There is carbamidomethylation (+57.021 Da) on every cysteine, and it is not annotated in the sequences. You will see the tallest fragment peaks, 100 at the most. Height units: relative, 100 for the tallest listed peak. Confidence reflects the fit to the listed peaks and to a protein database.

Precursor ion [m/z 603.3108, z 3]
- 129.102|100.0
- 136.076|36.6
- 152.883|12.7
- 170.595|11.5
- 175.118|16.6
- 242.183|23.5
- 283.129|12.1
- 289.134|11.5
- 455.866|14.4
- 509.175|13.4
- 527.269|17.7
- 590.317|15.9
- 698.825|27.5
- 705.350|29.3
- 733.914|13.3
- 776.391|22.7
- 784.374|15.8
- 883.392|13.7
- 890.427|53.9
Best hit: LKGLYDEVNADESAKR [90%]
Modifications: none | Chemical formula: C77H126N22O28 | Monoisotopic mass: 1806.9112 Da | Error: -0.3 ppm | Bond coverage: 7 of 15 | Source protein: UPF0342 protein BATR1942_02520 (BATR1942_02520, A0ABM5LU63) | Position in protein: 25-40 | Taxon: Bacillus atrophaeus
Ions assigned: 136.076 (imm. Y); 175.118 (y1); 242.183 (b2); 590.317 (y5); 698.825 (y12 2+); 705.350 (y6); 776.391 (y7); 890.427 (y8)

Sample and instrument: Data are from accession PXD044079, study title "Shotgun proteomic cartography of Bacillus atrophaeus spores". The origin of the sample is Bacillus atrophaeus ATCC 9372. Sample details: strain: ATCC 9372; material: spores; extract: SDS-PAGE single band, trypsin digest. Proteolysis was carried out with trypsin. What were the spectra measured on? Q Exactive HF.